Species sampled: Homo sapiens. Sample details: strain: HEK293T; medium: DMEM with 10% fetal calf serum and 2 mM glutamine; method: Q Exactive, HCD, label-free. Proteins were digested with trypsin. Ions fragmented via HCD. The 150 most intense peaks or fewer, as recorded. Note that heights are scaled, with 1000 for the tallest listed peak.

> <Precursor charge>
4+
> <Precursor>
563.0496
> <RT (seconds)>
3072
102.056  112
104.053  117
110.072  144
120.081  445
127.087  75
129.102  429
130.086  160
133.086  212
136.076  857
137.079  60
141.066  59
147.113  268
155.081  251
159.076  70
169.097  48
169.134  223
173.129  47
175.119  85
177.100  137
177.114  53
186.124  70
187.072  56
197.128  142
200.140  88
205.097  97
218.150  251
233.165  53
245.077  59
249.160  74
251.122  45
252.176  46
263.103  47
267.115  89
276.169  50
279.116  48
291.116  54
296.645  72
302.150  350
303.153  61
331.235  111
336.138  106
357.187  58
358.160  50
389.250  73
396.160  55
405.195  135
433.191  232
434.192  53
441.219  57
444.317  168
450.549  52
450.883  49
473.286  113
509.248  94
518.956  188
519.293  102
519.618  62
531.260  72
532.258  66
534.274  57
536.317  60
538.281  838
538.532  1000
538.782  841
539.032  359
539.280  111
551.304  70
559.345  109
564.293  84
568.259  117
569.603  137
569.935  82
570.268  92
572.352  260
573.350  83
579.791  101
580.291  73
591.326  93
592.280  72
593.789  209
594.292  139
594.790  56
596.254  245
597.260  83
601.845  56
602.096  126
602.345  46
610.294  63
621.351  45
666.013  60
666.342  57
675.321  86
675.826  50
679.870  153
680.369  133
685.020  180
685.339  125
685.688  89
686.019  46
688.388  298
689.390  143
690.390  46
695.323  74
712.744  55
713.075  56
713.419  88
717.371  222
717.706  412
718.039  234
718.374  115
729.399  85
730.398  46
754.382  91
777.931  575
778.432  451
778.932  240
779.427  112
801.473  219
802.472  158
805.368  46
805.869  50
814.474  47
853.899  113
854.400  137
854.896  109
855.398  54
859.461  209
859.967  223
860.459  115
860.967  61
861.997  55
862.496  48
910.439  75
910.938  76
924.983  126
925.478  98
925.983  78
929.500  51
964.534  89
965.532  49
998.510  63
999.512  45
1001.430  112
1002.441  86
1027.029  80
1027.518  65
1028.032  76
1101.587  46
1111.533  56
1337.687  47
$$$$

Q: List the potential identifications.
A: VPGFMYPVKEHYLEDILAK
Conf.: very strong
Alternative assignments: n/a

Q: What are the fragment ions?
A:
538.53: y18^4+ 13C
136.08: imm Y
538.78: y18^4+ 13C2
538.28: y18^4+
777.93: y13^2+
778.43: y13^2+ 13C
120.08: imm F
129.10: y1-H2O
717.71: y18^3+ 13C
539.03: y18^4+ 13C3
302.15: int PGF
688.39: y6
147.11: y1
218.15: y2
596.25: int PGFMY
778.93: y13^2+ 13C2
718.04: y18^3+ 13C2
433.19: int PGFM
859.97: y14^2+ 13C
169.13: a2
717.37: y18^3+
801.47: y7
859.46: y14^2+
518.96: y13^3+
685.02: y17^3+
444.32: y4
130.09: y1-NH3
802.47: y7 13C
679.87: y11^2+
110.07: imm H
689.39: y6 13C
197.13: b2
680.37: y11^2+ 13C
924.98: y15^2+
104.05: imm M
718.37: y18^3+ 13C3
102.06: imm E
779.43: y13^2+ 13C3
331.24: y3
559.35: y5
336.14: int GFM
519.29: y13^3+ 13C
925.48: y15^2+ 13C
591.33: int PVKEH
964.53: y8
200.14: y2-H2O
729.40: y12^2+
597.26: int PGFMY 13C
1027.03: y17^2+
925.98: y15^2+ 13C2
695.32: b6
551.30: y9^2+
998.51: y16^2+
303.15: int PGF 13C
666.01: y16^3+
137.08: imm Y 13C
666.34: y16^3+ 13C
434.19: int PGFM 13C
358.16: int LED
965.53: y8 13C
690.39: y6 13C2
1101.59: y9